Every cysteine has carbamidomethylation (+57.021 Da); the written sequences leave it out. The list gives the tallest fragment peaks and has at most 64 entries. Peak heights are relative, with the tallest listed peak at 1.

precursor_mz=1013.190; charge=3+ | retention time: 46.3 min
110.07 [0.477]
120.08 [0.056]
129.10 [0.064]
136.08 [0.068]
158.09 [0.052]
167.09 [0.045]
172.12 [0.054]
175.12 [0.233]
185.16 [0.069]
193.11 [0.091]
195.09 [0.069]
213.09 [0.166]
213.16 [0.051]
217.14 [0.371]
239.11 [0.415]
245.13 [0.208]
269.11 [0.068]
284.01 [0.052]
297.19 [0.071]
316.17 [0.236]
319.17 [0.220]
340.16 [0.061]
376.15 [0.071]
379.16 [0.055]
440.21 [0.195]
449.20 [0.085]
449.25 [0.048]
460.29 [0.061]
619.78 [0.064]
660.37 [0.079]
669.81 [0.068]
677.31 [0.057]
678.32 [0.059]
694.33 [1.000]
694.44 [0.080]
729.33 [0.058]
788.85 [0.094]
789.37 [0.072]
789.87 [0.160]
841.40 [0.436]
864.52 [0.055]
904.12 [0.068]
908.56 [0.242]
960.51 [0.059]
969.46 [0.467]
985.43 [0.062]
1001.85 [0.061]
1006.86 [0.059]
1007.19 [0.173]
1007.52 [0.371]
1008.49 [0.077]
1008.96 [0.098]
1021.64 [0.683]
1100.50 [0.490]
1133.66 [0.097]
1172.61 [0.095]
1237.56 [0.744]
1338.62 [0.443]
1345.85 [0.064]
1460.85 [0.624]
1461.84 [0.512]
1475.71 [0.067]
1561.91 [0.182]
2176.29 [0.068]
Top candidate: [Acetyl]-VLDAAGKLVLPGGIDTHTHMQFPFMGSR, 90%
Chemical formula: C136H213N37O38S2
Intensity explained: 61%
Organism: Homo sapiens
Observed mass: 3036.548 Da
Residues the ladder does not order: V1-D15, T16-H17, P23-M25, G26-S27
Ion assignments:
110.07	imm H
120.08	imm F
158.09	y(1)-NH3
175.12	y(1)
185.16	internal LV-CO
213.16	internal LV
239.11	internal TH
245.13	internal FP
269.11	internal HM
319.17	y(3)
340.16	internal THT
440.21	internal PGGID
669.81	y(11)^2
677.31	y(6)-NH3
694.33	y(6)
729.33	y(12)-H2O^2
788.85	y(13)^2
841.40	y(7)
960.51	b(19)-H2O^2
969.46	y(8)
1007.19	p-H2O^3
1007.52	p-NH3^3
1100.50	y(9)
1172.61	b(22)^2
1237.56	y(10)
1338.62	y(11)
1461.84	b(15)

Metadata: The sample originates from Homo sapiens. Digested with trypsin. The technique used to fragment the peptides was HCD.